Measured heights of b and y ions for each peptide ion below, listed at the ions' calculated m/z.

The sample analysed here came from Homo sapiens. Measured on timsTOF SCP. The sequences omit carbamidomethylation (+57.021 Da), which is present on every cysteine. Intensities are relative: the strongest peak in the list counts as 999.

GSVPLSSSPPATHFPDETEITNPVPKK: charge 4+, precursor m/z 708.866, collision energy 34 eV
275.208 809 y2
341.182 760 b4
341.716 450 y6++
372.261 436 y3
448.782 999 y8++
471.329 633 y4
513.303 387 y9++
568.382 859 y5
682.425 274 y6
685.862 676 y12++
734.388 879 y13++
783.472 408 y7
853.905 63 b17++
896.556 394 y8
926.976 802 y16++
1011.021 443 y18++
1025.599 464 y9
1059.547 894 y19++
1146.579 422 y21++
1190.095 760 y22++

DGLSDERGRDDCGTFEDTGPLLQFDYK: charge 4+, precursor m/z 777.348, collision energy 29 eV
310.176 276 y2
407.211 739 y6++
425.203 484 y3
488.199 308 b5
512.279 999 y8++
540.790 723 y9++
572.271 542 y4
591.314 510 y10++
648.827 521 y11++
688.778 547 b12++
700.330 866 y5
767.813 441 b14++
773.342 739 b7
813.414 420 y6
841.347 48 b15++
905.868 643 b16++
926.498 96 y7
963.382 829 b17++
1013.906 606 b18++
1023.551 436 y8
1042.417 792 b19++
1080.572 213 y9
1147.485 744 b21++

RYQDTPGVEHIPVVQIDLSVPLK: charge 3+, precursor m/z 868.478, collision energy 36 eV
357.250 405 y3
409.693 74 b7++
448.230 454 b3
563.257 388 b4
592.278 999 b10++
648.820 537 b11++
654.400 925 y12++
664.305 735 b5
922.038 305 y17++
1046.490 289 b9
1124.092 694 b20++

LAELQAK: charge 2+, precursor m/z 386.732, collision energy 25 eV
314.171 442 b3
346.208 884 y3
427.255 300 b4
459.293 999 y4
588.335 753 y5
659.372 797 y6

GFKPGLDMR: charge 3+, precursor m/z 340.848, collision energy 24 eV
306.159 908 y2
333.192 999 b3
408.723 844 y7++
421.186 478 y3
487.266 70 b5
534.270 457 y4
591.292 971 y5
688.345 408 y6

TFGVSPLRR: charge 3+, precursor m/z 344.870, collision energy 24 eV
271.182 573 y4++
331.220 852 y2
392.743 999 y7++
466.277 962 y8++
541.357 580 y4
628.389 757 y5

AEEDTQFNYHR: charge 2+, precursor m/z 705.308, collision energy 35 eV
201.087 999 b2
312.178 613 y2
445.157 914 b4
589.284 923 y4
736.353 584 y5
864.411 189 y6
965.459 594 y7

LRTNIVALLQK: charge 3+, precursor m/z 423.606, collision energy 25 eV
275.171 421 y2
388.255 375 y3
485.283 999 b4
572.377 676 y5
598.367 583 b5
671.445 260 y6